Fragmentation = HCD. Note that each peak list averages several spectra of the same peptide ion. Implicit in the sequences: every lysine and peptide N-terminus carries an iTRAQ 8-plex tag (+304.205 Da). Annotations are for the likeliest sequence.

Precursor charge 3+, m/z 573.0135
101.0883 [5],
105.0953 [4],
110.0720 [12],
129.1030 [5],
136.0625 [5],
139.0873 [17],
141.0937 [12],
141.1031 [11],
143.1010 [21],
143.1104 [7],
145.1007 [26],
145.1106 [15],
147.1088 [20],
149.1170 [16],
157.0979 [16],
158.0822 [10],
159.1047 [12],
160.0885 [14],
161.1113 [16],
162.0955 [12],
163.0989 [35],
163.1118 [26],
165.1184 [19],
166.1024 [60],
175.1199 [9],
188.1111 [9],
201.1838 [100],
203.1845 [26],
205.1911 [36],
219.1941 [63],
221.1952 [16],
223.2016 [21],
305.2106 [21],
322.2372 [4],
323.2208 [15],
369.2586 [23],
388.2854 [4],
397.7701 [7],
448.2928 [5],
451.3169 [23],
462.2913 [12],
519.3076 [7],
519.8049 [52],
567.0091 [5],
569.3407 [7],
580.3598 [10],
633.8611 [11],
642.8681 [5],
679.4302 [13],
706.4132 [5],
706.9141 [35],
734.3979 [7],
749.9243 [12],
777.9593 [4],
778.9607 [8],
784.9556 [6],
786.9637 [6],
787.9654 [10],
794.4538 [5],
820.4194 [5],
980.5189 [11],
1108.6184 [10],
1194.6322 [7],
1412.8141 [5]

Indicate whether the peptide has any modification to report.
Modifications to report: none.

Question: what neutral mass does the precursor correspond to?
1716.019 Da; that is (m/z − 1.00728) times 3.

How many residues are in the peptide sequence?
Peptide length = 7 residues.

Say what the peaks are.
305.21 = tag ion, 369.26 = b1^2+, 397.77 = b2^2+, 451.32 = y1, 462.29 = b3^2+, 519.80 = b4^2+, 567.01 = precursor-H2O^3+, 569.34 = b5^2+, 580.36 = y2, 633.86 = b6^2+, 679.43 = y3, 794.45 = y4, 980.52 = y6

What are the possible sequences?
KGEDVEK (99%)